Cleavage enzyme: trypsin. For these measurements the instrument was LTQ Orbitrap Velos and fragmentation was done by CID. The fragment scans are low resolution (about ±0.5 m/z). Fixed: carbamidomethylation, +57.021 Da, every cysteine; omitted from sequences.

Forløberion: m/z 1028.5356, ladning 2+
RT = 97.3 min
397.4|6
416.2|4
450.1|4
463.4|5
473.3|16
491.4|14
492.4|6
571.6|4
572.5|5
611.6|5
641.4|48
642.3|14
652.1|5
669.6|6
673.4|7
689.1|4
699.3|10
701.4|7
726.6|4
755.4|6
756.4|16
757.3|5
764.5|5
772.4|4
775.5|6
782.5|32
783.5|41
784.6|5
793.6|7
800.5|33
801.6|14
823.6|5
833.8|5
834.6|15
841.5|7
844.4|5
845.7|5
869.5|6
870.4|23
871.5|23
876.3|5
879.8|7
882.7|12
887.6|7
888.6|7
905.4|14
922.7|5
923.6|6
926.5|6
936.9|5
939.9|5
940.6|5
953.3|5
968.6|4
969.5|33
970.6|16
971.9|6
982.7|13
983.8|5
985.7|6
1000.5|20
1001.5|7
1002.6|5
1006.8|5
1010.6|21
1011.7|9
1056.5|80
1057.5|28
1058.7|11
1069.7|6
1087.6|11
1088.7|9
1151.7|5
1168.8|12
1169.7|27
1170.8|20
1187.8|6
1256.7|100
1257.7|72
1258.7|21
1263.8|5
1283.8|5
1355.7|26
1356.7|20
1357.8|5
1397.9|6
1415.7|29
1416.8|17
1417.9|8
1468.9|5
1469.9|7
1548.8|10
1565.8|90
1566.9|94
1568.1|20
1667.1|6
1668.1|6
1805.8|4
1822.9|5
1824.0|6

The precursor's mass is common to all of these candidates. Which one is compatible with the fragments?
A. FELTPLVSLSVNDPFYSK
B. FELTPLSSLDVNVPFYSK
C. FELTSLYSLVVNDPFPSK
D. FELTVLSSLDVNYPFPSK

Result: A, FELTPLVSLSVNDPFYSK. Counting the matched b and y ions gives 22 for A, 13 for B, 7 for C and 6 for D.

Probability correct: 99%
Fragment ions:
463.4 → a4
473.3 → b4-H2O
491.4 → b4
492.4 → b4 isotope
641.4 → y5
642.3 → y5 isotope
673.4 → a6
701.4 → b6
756.4 → y6
757.3 → y6 isotope
772.4 → a7
782.5 → b7-H2O
783.5 → y14^2+
800.5 → b7
801.6 → b7 isotope
869.5 → b8-H2O
870.4 → y7
887.6 → b8
969.5 → y8
970.6 → y8 isotope
982.7 → b9-H2O
983.8 → b9-H2O isotope
1000.5 → b9
1001.5 → b9 isotope
1056.5 → y9
1057.5 → y9 isotope
1069.7 → b10-H2O
1087.6 → b10
1088.7 → b10 isotope
1168.8 → b11-H2O
1169.7 → y10
1170.8 → y10 isotope
1256.7 → y11
1257.7 → y11 isotope
1355.7 → y12
1356.7 → y12 isotope
1415.7 → b13
1416.8 → b13 isotope
1548.8 → y14-NH3
1565.8 → y14
1566.9 → y14 isotope
1805.8 → b16-NH3
1822.9 → b16
1824.0 → b16 isotope